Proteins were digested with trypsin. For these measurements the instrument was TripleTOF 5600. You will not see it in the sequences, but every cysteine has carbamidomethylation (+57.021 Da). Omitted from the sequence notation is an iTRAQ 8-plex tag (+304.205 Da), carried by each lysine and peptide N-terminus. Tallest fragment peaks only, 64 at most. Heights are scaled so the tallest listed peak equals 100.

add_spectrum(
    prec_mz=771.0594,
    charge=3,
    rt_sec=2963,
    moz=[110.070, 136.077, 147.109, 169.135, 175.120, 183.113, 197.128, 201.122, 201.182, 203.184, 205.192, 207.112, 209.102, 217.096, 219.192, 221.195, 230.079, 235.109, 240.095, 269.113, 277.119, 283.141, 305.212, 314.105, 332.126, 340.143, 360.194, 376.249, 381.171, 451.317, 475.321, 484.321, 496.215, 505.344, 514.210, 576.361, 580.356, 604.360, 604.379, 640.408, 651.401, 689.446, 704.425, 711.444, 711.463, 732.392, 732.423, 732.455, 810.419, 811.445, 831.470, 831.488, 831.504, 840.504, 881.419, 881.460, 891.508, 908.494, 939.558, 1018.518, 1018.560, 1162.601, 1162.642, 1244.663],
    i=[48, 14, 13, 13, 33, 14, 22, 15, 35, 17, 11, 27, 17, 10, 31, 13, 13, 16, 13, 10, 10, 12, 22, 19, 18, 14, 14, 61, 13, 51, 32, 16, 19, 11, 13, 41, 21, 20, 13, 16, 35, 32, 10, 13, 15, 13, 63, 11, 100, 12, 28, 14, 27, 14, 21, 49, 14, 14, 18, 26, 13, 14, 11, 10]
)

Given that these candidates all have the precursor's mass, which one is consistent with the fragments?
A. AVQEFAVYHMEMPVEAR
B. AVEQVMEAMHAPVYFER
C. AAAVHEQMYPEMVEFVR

Option: B; peptide: AVEQVMEAMHAPVYFER.

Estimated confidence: 99%
Annotation:
810.419 y(6)
732.423 b(4)
376.249 b(1)
881.460 y(7)
110.070 immonium H
576.361 a(3)
175.120 y(1)
475.321 b(2)
1018.518 y(8)
305.212 whole tag
604.360 b(3)
332.126 int MEA
1162.601 b(8)
136.077 immonium Y
340.143 int AMH
831.488 b(5)
360.194 int PVY
704.425 a(4)